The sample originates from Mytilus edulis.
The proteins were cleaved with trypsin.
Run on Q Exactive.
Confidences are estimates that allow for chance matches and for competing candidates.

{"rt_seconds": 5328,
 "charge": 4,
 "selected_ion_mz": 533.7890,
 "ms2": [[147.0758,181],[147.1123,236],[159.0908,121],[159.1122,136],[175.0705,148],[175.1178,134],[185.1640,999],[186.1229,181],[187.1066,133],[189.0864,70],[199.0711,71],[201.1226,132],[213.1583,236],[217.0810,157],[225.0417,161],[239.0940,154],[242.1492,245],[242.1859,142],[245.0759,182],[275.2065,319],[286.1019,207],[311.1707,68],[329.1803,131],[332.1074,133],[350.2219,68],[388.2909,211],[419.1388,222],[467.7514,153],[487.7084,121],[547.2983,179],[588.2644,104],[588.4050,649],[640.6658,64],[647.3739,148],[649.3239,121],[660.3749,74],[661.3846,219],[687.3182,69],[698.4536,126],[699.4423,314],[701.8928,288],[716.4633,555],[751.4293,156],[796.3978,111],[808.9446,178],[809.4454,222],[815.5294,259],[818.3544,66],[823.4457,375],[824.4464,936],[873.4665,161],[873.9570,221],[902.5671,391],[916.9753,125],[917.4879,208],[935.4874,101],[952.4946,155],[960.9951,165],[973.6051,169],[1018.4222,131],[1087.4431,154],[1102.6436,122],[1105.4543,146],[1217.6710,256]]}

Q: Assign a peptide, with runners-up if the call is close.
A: LVSSEDVGKDEASVQSLLKK (almost certain, 99%)

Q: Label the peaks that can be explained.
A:
int SS-CO 147.08
y(1) 147.11
int VS-CO 159.11
int SS 175.07
a(2) 185.16
int GK 186.12
int VS 187.11
int SE-CO 189.09
int SE-H2O 199.07
int SL 201.12
b(2) 213.16
int SE 217.08
int LK 242.19
int ED 245.08
y(2) 275.21
int QSL-H2O 311.17
int QSL 329.18
int SED 332.11
y(6)-NH3++ 350.22
y(3) 388.29
int SSED 419.14
y(5) 588.41
y(18)+++ 640.67
y(6)-H2O 698.45
y(6)-NH3 699.44
y(13)++ 701.89
y(6) 716.46
y(14)++ 751.43
y(15)++ 808.94
y(15)++ 13C 809.45
y(7) 815.53
y(16)++ 873.47
y(8) 902.57
y(17)++ 916.98
y(9) 973.61
y(10) 1102.64
y(11) 1217.67

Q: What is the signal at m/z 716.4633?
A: Ion y(6) is the peak at m/z 716.4633: the last 6 residues (QSLLKK), charge 1+.

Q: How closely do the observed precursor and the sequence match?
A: Calculated m/z 533.7916 implies an error of -4.8 ppm.

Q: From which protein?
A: Spectrin beta chain (MEDL_33066, A0A8S3SNE2), residues 718 to 737.

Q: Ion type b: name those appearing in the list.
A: b2.